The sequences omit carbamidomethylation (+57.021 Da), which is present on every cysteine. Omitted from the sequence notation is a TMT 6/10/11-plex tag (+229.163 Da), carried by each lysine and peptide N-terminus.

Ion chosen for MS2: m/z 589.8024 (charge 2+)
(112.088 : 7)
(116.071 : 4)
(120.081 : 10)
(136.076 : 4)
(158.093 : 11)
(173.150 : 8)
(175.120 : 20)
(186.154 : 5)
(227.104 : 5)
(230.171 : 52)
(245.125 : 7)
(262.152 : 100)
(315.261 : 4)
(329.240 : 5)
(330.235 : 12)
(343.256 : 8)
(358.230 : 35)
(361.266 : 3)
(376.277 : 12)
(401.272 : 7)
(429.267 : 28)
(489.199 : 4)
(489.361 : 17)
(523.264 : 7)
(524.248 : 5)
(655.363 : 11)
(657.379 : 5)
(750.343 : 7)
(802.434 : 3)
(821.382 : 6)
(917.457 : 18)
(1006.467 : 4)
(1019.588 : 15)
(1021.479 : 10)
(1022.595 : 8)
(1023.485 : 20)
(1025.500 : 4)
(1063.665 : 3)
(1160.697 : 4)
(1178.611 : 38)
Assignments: {"y(1)": 175.12, "y(2)": 262.15, "y(4)": 524.25, "y(6)": 750.34, "y(7)": 821.38, "b(1)": 358.23, "b(2)": 429.27, "b(4)": 655.36, "b(5)": 802.43, "b(6)": 917.46, "y(1)-NH3": 158.09, "y(2)-NH3": 245.13, "a(1)": 330.24, "a(2)": 401.27, "prec": 1178.61, "int PE": 227.10, "int PEFD": 489.20, "imm R-NH3": 112.09, "imm F": 120.08, "whole tag": 230.17}
Call: QAPEFDSR
Probability: 99%
Close rivals: -
Modified residues: only the fixed ones
Formula: C48[13C]4H80N13[15N]O17
Neutral mass: 1177.590 Da

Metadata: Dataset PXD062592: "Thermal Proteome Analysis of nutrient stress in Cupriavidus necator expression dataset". Derived from Cupriavidus necator H16. The protease here was trypsin. Instrument for these spectra: Q Exactive. Fragment peaks have been charge-reduced to 1+ wherever their charge could be determined.